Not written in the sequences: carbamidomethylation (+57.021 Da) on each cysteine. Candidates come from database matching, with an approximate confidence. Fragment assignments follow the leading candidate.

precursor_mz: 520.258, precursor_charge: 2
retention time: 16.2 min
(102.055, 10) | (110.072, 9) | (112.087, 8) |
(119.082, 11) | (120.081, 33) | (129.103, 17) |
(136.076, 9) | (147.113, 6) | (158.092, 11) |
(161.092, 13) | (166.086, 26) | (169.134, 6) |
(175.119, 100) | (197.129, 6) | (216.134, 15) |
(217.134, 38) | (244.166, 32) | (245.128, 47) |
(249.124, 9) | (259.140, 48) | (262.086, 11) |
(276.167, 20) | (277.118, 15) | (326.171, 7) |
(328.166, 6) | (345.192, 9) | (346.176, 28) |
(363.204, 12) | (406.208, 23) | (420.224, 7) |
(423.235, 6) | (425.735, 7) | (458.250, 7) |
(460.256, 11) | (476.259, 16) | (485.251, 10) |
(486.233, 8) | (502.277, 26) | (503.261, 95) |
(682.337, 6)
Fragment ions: y1 +F = 166.086, b3 +KQY = 420.224, b4++ +P = 259.140, y2-H2O = 277.118, E immonium = 102.055, F immonium = 120.081, Y immonium = 136.076
Call: KQYPVEEF, 0.40 / something unlisted, 0.60
Neutral mass: 1038.501 Da

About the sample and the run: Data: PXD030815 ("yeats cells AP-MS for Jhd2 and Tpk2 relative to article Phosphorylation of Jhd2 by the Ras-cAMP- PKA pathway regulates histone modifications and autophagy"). Species of origin: Saccharomyces cerevisiae. Enzyme: trypsin. Fragmentation by HCD; spectra measured on Q Exactive HF.